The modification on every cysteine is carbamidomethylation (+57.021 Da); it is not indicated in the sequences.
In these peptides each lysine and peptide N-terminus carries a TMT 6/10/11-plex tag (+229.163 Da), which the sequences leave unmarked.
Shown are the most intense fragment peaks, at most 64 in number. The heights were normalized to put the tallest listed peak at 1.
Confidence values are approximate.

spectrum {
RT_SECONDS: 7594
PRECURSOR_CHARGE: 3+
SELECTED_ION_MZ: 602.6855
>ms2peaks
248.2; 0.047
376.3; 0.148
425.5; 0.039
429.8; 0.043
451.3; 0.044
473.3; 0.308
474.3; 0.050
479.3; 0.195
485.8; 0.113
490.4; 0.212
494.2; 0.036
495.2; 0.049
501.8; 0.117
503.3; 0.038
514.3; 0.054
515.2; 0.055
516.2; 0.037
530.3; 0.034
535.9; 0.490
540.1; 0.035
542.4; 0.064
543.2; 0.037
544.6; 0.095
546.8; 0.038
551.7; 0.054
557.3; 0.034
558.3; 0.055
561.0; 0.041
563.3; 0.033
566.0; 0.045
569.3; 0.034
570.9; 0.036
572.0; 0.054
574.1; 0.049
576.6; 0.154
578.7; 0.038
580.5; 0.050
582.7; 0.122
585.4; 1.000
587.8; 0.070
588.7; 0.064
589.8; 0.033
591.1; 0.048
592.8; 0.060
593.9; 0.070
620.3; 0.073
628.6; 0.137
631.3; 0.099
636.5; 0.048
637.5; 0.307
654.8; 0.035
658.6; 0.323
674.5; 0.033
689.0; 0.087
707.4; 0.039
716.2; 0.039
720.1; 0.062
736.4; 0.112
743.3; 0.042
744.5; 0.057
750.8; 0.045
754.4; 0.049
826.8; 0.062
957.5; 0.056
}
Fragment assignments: 376.3 [y1], 473.3 [y2-NH3], 479.3 [b7(2+)], 490.4 [y2], 535.9 [b8(2+)], 576.6 [b9-H2O(2+)], 585.4 [b9(2+)], 637.5 [y3], 736.4 [y4], 957.5 [b7]
Shortlist: {"DEDGLVVLVFNK": 0.99}
PTMs: only the fixed ones | Calculated monoisotopic mass: 1805.0340 Da | Mass error: +0.3 ppm | Cleavages seen: 5 of 11 | Taxon: Homo sapiens

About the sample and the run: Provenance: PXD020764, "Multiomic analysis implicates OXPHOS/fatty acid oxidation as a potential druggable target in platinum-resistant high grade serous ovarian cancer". The sample originates from Homo sapiens. Experimental condition: material: cells; health: high grade serous ovarian cancer; extract: acetyl-lysine peptide enrichment (acetylome); multiplexed conditions: cell line pairs (platinum-sensitive and resistant), carboplatin 8 h, 24 h or vehicle, plus bridge channel. Enzymatic digestion was performed using trypsin. Run on Orbitrap Fusion, fragmented with CID. The fragment scans are low resolution (about ±0.5 m/z).